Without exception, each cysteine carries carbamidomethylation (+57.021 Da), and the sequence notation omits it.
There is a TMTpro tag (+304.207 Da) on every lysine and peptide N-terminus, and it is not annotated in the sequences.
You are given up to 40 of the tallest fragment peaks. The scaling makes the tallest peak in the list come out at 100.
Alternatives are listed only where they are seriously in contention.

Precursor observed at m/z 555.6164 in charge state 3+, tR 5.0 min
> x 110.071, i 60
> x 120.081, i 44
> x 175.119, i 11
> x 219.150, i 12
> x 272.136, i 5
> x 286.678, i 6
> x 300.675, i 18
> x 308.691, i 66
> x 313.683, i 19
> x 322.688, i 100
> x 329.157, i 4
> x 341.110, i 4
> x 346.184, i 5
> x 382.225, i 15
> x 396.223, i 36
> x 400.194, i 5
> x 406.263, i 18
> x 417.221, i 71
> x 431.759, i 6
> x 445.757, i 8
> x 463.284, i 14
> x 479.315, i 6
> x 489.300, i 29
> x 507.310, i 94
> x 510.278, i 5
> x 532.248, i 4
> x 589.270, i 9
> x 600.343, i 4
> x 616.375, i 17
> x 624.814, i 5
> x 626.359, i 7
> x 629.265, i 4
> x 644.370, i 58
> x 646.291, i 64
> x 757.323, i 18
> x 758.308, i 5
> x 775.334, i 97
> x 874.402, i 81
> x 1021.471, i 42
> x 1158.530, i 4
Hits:
#1 TTHFVEGGDAGNR (0.99)
Elemental formula: C64[13C]7H110N20[15N]2O24
Precursor mass error: +2.1 ppm
Intensity explained: 87%
Cleavages seen: 11 of 12
Taxon: Mus musculus
Ion assignments:
- 175.119: y1
- 346.184: y3
- 417.221: y4
- 532.248: y5
- 589.270: y6
- 646.291: y7
- 775.334: y8
- 874.402: y9
- 1021.471: y10
- 1158.530: y11
- 406.263: b1
- 507.310: b2
- 644.370: b3
- 322.688: b3(2+)
- 396.223: b4(2+)
- 445.757: b5(2+)
- 510.278: b6(2+)
- 624.814: b9(2+)
- 272.136: y2-NH3
- 329.157: y3-NH3
- 400.194: y4-NH3
- 629.265: y7-NH3
- 757.323: y8-H2O
- 758.308: y8-NH3
- 489.300: b2-H2O
- 626.359: b3-H2O
- 313.683: b3-H2O(2+)
- 479.315: a2
- 616.375: a3
- 110.071: imm(H)
- 120.081: imm(F)

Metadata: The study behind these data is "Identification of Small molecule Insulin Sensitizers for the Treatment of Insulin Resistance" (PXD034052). The specimen is from Mus musculus. Conditions of this sample: multiplex: pooled TMTpro-16plex channels of mixed experimental conditions. Peptides were produced with trypsin as the protease. For these measurements the instrument was Orbitrap Eclipse and fragmentation was done by HCD.